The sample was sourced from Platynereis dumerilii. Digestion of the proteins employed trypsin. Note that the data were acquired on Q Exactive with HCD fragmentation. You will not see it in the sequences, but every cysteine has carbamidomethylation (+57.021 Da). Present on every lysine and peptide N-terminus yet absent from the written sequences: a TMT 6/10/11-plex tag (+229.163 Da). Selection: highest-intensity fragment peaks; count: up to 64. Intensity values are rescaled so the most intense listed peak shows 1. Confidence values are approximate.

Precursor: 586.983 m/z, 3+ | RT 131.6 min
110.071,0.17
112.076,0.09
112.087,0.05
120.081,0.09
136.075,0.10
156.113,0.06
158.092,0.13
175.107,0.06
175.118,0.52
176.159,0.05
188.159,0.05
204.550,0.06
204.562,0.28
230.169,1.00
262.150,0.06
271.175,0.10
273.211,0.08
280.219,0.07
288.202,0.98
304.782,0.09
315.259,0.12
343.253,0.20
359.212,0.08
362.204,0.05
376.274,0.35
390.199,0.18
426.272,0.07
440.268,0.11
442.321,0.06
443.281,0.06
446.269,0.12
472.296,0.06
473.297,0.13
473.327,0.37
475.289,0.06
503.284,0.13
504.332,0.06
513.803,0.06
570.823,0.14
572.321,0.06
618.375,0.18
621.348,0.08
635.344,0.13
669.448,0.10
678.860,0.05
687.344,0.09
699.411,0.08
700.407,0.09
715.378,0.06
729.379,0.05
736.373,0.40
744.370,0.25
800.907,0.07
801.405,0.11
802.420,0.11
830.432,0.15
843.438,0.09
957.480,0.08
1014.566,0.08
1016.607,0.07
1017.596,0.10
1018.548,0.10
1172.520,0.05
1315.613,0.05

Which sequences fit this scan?
KYEFNESDLR (0.90)

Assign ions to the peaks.
Imm-R-NH3 (112.087); Imm-F (120.081); Imm-Y (136.075); y1-NH3+ (158.092); y1+ (175.118); tag ion (230.169); y2-NH3+ (271.175); y2+ (288.202); b3++ (440.268); b4++ (513.803); b5++ (570.823); b6++ (635.344); b7++ (678.860); b8++ (736.373); y9+ (1172.520)

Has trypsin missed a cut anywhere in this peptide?
Yes; the enzyme missed 1, after K1.

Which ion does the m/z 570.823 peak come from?
That's b5++ at m/z 570.823, in other words the first 5 residues (KYEFN), charge 2+.